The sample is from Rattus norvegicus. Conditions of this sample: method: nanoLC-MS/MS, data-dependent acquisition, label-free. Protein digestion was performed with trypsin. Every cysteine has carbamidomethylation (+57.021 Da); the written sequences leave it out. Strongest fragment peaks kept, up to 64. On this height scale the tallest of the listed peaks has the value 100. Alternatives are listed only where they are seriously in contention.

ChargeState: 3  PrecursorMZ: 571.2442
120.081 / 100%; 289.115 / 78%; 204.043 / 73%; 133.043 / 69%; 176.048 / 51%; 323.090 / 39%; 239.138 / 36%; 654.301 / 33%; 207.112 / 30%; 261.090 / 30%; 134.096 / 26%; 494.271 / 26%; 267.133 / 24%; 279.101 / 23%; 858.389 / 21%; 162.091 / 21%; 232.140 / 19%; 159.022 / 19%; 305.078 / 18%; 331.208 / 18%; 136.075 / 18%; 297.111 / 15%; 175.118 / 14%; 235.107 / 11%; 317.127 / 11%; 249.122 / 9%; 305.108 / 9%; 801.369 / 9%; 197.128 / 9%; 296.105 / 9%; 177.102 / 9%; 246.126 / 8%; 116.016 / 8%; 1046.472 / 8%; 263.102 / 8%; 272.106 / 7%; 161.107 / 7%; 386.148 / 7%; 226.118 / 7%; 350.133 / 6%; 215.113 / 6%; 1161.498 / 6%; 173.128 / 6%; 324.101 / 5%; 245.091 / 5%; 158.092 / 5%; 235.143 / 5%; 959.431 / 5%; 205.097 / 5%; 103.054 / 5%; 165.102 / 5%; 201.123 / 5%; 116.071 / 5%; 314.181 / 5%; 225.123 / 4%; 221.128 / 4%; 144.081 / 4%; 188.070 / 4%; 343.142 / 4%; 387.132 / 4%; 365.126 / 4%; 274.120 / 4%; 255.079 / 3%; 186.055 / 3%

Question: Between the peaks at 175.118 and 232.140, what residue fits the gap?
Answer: The match is glycine (G): gap 57.022, residue mass 57.021.

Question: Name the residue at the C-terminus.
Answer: R (arginine).

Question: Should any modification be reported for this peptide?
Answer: Yes, namely carbamylation on the N-terminus.

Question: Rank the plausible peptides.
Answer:
1. [+43.0058]-CISFDSTGFCYVGR, fairly confident, 90%

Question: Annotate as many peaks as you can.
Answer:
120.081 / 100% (immonium F); 289.115 / 78% (n/a); 204.043 / 73% (b1); 133.043 / 69% (immonium C(cam)); 176.048 / 51% (a1); 323.090 / 39% (n/a); 239.138 / 36% (n/a); 654.301 / 33% (y5); 207.112 / 30% (int SF-CO); 261.090 / 30% (n/a); 134.096 / 26% (n/a); 494.271 / 26% (y4); 267.133 / 24% (n/a); 279.101 / 23% (n/a); 858.389 / 21% (y7); 162.091 / 21% (n/a); 232.140 / 19% (y2); 159.022 / 19% (n/a); 305.078 / 18% (n/a); 331.208 / 18% (y3); 136.075 / 18% (immonium Y); 297.111 / 15% (n/a); 175.118 / 14% (y1); 235.107 / 11% (int SF); 317.127 / 11% (b2); 249.122 / 9% (n/a); 305.108 / 9% (n/a); 801.369 / 9% (y6); 197.128 / 9% (n/a); 296.105 / 9% (int CY-CO); 177.102 / 9% (int GF-CO); 246.126 / 8% (n/a); 116.016 / 8% (n/a); 1046.472 / 8% (y9); 263.102 / 8% (int FD); 272.106 / 7% (n/a); 161.107 / 7% (n/a); 386.148 / 7% (b3-H2O); 226.118 / 7% (n/a); 350.133 / 6% (int SFD); 215.113 / 6% (y2-NH3); 1161.498 / 6% (y10); 173.128 / 6% (int IS-CO); 324.101 / 5% (int CY); 245.091 / 5% (n/a); 158.092 / 5% (y1-NH3); 235.143 / 5% (n/a); 959.431 / 5% (y8); 205.097 / 5% (int GF); 103.054 / 5% (n/a); 165.102 / 5% (n/a); 201.123 / 5% (int IS); 116.071 / 5% (n/a); 314.181 / 5% (y3-NH3); 225.123 / 4% (n/a); 221.128 / 4% (n/a); 144.081 / 4% (n/a); 188.070 / 4% (n/a); 343.142 / 4% (n/a); 387.132 / 4% (n/a); 365.126 / 4% (int GFC); 274.120 / 4% (n/a); 255.079 / 3% (n/a); 186.055 / 3% (n/a)

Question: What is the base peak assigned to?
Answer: m/z 120.081 is immonium F: the immonium ion of phenylalanine.

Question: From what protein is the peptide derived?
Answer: Urinary protein 3 (P83121), residues 27 to 40.

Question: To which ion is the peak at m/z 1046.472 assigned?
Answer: The peak at m/z 1046.472 comes from y9, that is, the last 9 residues (STGFCYVGR), charge 1+.

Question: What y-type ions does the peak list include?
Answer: y1, y2, y3, y4, y5, y6, y7, y8, y9 and y10.